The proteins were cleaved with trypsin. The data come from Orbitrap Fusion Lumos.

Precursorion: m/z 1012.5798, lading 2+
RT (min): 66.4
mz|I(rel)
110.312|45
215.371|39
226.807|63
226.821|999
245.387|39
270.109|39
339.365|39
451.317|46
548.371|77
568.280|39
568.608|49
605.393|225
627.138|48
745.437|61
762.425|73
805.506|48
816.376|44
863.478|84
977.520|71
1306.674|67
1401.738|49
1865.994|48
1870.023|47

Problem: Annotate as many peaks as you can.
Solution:
m/z 451.317: y1
m/z 548.371: y2
m/z 605.393: y3
m/z 762.425: b5
m/z 805.506: y5
m/z 863.478: b6
m/z 977.520: b7
m/z 1306.674: b10
m/z 1401.738: b11-H2O

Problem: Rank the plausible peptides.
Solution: [+304.2071]-GEISATNIESIGPK[+304.2071]
How sure: near certain

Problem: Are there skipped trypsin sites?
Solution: No missed sites.

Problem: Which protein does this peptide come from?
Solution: Uncharacterized protein (Bd0214, Q6MR82), residues 197 to 210.